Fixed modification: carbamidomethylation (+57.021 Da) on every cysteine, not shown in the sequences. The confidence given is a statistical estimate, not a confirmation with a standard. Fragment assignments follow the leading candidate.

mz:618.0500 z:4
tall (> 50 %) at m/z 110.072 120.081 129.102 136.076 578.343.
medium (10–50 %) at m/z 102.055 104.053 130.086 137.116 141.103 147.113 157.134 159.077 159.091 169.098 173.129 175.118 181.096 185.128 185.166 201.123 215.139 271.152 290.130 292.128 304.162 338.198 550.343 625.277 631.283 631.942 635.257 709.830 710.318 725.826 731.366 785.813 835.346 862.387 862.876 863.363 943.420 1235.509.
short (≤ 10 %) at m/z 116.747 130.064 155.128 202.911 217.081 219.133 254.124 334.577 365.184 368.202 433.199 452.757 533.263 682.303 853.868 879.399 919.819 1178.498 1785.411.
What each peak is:
102.055	E immonium
120.081	F immonium
175.118	y_1
254.124	b_2-NH3
271.152	b_2
304.162	y_2
338.198	b_6++
368.202	b_3
433.199	y_3
452.757	b_9++
550.343	a_5
578.343	b_5
631.283	y_18+++
635.257	y_5
682.303	y_12++
725.826	y_13++
853.868	y_16-NH3++
862.387	y_16++
1178.498	y_10
1235.509	y_11
Candidate: NRPPLPAGTN[Deamidated]SKGPPDFSSDEER
Confidence: tentative
Lower-ranked matches: NRPPLPAGTNSKGPPDFSSDEER picked at isotope +1 - tentative
Source protein: Lamina-associated polypeptide 2, isoform alpha (TMPO, P42166)
Position in protein: 49-71
Protein's organism: Homo sapiens
Neutral mass: 2468.171 Da

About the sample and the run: This sample is of Homo sapiens origin. Protease: trypsin. Precursor fragmentation: HCD.